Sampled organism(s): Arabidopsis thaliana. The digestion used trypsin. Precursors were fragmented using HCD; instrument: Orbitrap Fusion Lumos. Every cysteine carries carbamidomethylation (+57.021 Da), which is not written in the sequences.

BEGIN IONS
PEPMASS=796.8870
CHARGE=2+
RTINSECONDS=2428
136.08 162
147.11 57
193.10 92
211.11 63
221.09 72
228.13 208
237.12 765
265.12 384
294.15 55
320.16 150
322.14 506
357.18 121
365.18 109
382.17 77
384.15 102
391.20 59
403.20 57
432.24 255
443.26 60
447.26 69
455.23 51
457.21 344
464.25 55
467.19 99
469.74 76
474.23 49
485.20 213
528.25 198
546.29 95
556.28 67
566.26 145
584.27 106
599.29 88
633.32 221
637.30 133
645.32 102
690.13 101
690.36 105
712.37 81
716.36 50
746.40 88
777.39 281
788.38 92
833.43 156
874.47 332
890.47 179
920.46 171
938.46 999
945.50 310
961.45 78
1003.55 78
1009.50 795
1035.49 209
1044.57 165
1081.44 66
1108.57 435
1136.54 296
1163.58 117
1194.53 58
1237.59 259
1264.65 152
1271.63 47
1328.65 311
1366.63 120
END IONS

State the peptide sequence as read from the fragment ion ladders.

Precursor m/z 796.8870, charge 2+, neutral mass 1591.759 Da.

y ladder from the C-terminus, baseline water + proton = 19.018:
y1 147.11: +128.09 = K
y2 294.15: +147.04 = M(+15.99)
y3 365.18: +71.03 = A
y4 528.25: +163.07 = Y
y5 599.29: +71.04 = A
y6 712.37: +113.08 = L/I
y8 938.46: +226.09 = maybe E + P; order not shown
y9 1009.50: +71.04 = A
y10 1108.57: +99.07 = V
y11 1271.63: +163.06 = Y
y12 1328.65: +57.02 = G
The last y ion falls 264.12 short of MH+, which corresponds to maybe T + Y; order not shown

With a proton (1.007) as the starting point, the b ladder from the N-terminus reads:
b2 265.12: +264.11 = maybe T + Y; order not shown
b3 322.14: +57.02 = G
b4 485.20: +163.06 = Y
b5 584.27: +99.07 = V

Reading, N- to C-terminus: [264.11]GYVA[226.09]LAYAM[Oxidation]K (unresolved stretches are given as masses). Leu and Ile weigh the same, so both are written L.

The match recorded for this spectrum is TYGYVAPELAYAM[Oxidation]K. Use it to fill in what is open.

The gap of 264.11 is TY, calculated 264.111.
The gap of 226.09 is PE, calculated 226.095.
Peptide mass: 1591.759 Da (calculated).

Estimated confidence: confident
Identified fragments: 147.11 [y1], 294.15 [y2], 365.18 [y3], 528.25 [y4], 599.29 [y5], 712.37 [y6], 938.46 [y8], 469.74 [y8(2+)], 1009.50 [y9], 1108.57 [y10], 1271.63 [y11], 1328.65 [y12], 265.12 [b2], 322.14 [b3], 485.20 [b4], 584.27 [b5], 464.25 [y4-64], 874.47 [y8-64], 945.50 [y9-64], 1044.57 [y10-64], 1264.65 [y12-64], 467.19 [b4-18], 566.26 [b5-18], 637.30 [b6-18], 237.12 [a2], 457.21 [a4], 556.28 [a5], 193.10 [internal YG-28], 221.09 [internal YG], 320.16 [internal GYV], 384.15 [internal YGY], 391.20 [internal GYVA], 645.32 [internal PELAYA], 136.08 [imm(Y)]